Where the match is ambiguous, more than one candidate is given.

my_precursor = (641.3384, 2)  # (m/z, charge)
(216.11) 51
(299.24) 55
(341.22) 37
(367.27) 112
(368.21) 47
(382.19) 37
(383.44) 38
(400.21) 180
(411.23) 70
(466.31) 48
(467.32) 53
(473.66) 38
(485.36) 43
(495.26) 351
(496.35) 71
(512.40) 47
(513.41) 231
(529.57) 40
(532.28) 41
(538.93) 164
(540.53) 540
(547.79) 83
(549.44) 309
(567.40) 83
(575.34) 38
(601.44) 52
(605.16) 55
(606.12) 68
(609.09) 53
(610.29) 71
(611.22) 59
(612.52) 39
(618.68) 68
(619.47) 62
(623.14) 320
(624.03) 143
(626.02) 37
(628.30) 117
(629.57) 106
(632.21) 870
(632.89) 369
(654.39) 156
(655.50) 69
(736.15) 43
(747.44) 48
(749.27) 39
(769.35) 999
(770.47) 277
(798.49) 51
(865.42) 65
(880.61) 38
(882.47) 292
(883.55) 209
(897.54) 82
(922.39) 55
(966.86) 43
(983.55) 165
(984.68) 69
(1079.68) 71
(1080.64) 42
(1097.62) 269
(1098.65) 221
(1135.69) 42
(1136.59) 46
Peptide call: AINTLDSTVGYK, 0.99
Modified residues: none
Elemental formula: C56H92N14O20
Precursor error: +0.8 ppm
Cleavages seen: 9 of 11
Order taken from the database: A1-I2, G10-Y11
Explained peaks: b3 (299.24), y3 (367.27), b4-H2O (382.19), b4 (400.21), y4 (466.31), a5 (485.36), b5-H2O (495.26), b5 (513.41), y10-H2O(2+) (540.53), y10(2+) (549.44), y5 (567.40), b6-H2O (610.29), b6 (628.30), p-H2O(2+) (632.21), y6 (654.39), y6+i (655.50), y7 (769.35), y7+i (770.47), b8-H2O (798.49), y8-NH3 (865.42), y8 (882.47), y8+i (883.55), b9-H2O (897.54), y9 (983.55), y9+i (984.68), y10 (1097.62), y10+i (1098.65), b11 (1135.69)

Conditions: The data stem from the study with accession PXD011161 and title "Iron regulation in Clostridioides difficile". This sample is of Clostridioides difficile 050-P50-2011 origin. Sample conditions: material: cells (cytoplasmic proteome); genotype: wild type; treatment: high iron; dose: 15 µM iron; time: exponential growth phase; medium: Clostridium difficile minimal medium (CDMM). Protease for the digest: trypsin. How were the spectra acquired? On LTQ Orbitrap Elite, using CID. Fragment tolerance: 0.5 m/z.